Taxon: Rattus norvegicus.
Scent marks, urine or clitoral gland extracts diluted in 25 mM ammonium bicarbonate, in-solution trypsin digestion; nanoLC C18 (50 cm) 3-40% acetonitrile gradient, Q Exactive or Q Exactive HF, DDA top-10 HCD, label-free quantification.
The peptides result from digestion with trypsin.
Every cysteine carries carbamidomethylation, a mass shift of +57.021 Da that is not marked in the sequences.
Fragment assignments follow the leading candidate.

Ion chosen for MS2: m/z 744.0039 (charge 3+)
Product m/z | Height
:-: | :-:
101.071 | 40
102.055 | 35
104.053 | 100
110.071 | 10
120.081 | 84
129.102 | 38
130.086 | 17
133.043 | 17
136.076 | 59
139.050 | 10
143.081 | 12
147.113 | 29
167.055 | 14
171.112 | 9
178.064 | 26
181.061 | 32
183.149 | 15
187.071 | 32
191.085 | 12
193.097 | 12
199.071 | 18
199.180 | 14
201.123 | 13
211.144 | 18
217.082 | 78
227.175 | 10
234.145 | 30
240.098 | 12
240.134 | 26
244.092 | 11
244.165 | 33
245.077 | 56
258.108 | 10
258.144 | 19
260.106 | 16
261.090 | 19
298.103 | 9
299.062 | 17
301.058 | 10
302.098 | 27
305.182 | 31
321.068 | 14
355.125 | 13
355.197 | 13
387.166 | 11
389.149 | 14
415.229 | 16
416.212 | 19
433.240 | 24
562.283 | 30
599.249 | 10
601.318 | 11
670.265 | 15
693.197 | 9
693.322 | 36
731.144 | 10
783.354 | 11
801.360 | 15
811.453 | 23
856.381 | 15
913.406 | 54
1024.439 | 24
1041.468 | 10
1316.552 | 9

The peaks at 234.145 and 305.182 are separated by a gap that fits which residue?
The match is alanine (A): gap 71.037, residue mass 71.037.

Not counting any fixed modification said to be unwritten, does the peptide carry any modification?
No modification to report.

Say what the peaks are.
101.071: imm Q | 102.055: imm E | 104.053: imm M | 129.102: y1-H2O | 130.086: y1-NH3 | 136.076: imm Y | 147.113: y1 | 171.112: internal LG | 187.071: internal EG | 199.180: internal LL-CO | 201.123: internal SL | 217.082: a2 | 227.175: internal LL | 234.145: y2 | 240.098: internal EQ-H2O | 240.134: internal GSL-H2O | 244.092: internal GEG | 245.077: b2 | 258.108: internal EQ | 258.144: internal GSL | 260.106: internal MQ | 261.090: internal ME | 302.098: b3 | 305.182: y3 | 389.149: internal MEQ | 415.229: y4-H2O | 416.212: y4-NH3 | 433.240: y4 | 562.283: y5 | 670.265: b7-H2O | 693.322: y6 | 783.354: b8-H2O | 801.360: b8 | 856.381: y7 | 913.406: y8 | 1024.439: y9-NH3 | 1041.468: y9 | 1316.552: y12

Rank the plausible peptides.
DEGEGSLLLGSMQGYMEQASK - firm

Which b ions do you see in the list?
b2, b3 and b8.

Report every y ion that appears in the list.
y1, y2, y3, y4, y5, y6, y7, y8, y9 and y12.